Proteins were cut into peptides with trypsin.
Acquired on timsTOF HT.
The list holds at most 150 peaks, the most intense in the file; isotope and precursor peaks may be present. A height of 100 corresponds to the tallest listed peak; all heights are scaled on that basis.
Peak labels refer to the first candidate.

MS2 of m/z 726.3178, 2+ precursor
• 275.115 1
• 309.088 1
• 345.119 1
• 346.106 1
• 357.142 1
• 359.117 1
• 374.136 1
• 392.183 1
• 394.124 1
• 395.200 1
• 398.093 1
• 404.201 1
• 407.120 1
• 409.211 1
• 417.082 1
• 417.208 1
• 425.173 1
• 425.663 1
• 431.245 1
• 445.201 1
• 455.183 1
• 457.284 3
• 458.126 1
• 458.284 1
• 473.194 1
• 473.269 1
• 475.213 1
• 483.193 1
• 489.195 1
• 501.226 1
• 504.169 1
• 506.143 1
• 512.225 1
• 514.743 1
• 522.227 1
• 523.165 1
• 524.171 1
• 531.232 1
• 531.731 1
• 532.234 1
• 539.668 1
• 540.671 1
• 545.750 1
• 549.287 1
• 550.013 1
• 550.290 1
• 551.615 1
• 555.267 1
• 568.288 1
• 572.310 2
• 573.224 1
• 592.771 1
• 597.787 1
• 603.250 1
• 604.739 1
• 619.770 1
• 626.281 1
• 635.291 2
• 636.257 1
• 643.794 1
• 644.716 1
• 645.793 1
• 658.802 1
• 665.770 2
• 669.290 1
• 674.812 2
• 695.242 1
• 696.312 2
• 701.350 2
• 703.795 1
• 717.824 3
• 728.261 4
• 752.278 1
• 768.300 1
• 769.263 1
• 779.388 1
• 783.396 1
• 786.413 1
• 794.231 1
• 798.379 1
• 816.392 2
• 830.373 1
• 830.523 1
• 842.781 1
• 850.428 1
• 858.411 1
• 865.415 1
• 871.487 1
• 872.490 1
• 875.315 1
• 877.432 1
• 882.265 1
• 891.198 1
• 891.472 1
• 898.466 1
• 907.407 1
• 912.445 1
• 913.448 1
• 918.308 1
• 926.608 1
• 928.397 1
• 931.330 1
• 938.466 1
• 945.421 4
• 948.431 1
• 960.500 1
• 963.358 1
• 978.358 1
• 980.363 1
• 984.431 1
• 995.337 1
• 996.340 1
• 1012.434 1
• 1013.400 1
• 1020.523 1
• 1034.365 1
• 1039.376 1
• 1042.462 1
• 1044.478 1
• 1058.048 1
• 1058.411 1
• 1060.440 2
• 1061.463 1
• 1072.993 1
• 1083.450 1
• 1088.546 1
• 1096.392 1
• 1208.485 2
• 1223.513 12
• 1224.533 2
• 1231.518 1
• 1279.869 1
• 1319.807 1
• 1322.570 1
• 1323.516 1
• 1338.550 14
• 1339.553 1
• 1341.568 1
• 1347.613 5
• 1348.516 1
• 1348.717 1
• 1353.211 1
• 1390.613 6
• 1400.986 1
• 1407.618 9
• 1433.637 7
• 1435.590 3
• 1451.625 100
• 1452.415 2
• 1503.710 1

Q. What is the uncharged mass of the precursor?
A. With 1.00728 as the proton mass, (m/z − 1.00728) × 2 = 1450.621 Da.

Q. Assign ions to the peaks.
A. 457.284 y4, 572.310 y5 +D, 701.350 y6 +E, 816.392 y7 +D, 945.421 y8 +E, 1060.440 y9 +D, 1223.513 y10 +Y, 1338.550 y11 +D, 392.183 b3 +IDY, 636.257 b5 +DE, 995.337 b8 +DED, 1208.485 b10 +GR, 604.739 b10(2+), 798.379 y7-H2O, 928.397 y8-NH3, 603.250 y10-H2O(2+), 489.195 b4-H2O, 1034.365 b9-H2O, 1451.625 precursor, 394.124 internal DYD, 523.165 internal DYDE, 458.284 y4+i, 524.171 internal DYDE+i, 996.340 b8+i, 1339.553 y11+i

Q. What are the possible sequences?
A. IDYDEDEDGRPK
Conf.: firm, 99%

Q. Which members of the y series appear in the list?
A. y4, y5, y6, y7, y8, y9, y10 and y11.

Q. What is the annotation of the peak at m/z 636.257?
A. Peak at m/z 636.257, assigned b5: the first 5 residues (IDYDE), charge 1+.